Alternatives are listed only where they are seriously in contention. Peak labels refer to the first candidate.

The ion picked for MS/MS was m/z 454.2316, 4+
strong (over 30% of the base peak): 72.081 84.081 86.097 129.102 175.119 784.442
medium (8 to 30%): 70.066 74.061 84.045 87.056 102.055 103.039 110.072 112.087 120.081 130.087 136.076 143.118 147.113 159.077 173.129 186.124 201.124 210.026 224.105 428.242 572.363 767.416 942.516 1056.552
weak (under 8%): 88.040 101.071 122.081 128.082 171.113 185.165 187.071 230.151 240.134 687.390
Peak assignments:
m/z 175.119: y1
m/z 572.363: y4
m/z 687.390: y5
m/z 784.442: y6
m/z 428.242: y7++
m/z 942.516: y8
m/z 1056.552: y9
m/z 230.151: b2
m/z 767.416: y6-NH3
m/z 74.061: a1
m/z 159.077: internal SA
m/z 186.124: internal KG
m/z 187.071: internal GE
m/z 70.066: immonium P
m/z 72.081: immonium V
m/z 84.045: immonium E-H2O
m/z 84.081: immonium K-NH3
m/z 86.097: immonium L/I
m/z 87.056: immonium N
m/z 88.040: immonium D
m/z 101.071: immonium Q
m/z 102.055: immonium E
m/z 112.087: immonium R-NH3
Assignment: TKGEVNENSAPDLQRR
How sure: 0.90
Modified residues: none | Chemical formula: C73H124N26O28 | Theoretical neutral mass: 1812.9078 Da | Precursor error: -5.8 ppm | Explained intensity: 61% | Species: Saccharomyces cerevisiae | Residues the ladder does not order: T1-K2, G3-E7, L13-R15

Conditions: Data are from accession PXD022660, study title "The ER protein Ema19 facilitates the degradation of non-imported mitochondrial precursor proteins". The study covers Chlamydomonas reinhardtii and Saccharomyces cerevisiae. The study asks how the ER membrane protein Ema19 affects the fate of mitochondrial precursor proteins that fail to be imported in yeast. Sample details: material: cell lysate; medium: full medium with 2% glucose; extract: GFP-Trap co-immunoprecipitation, on-bead tryptic digest. The peptides come from proteins digested with trypsin. Measurements were performed with Q Exactive HF as the instrument. These are deconvoluted peaks, so an ion of higher charge, the precursor included, can appear at its 1+ m/z.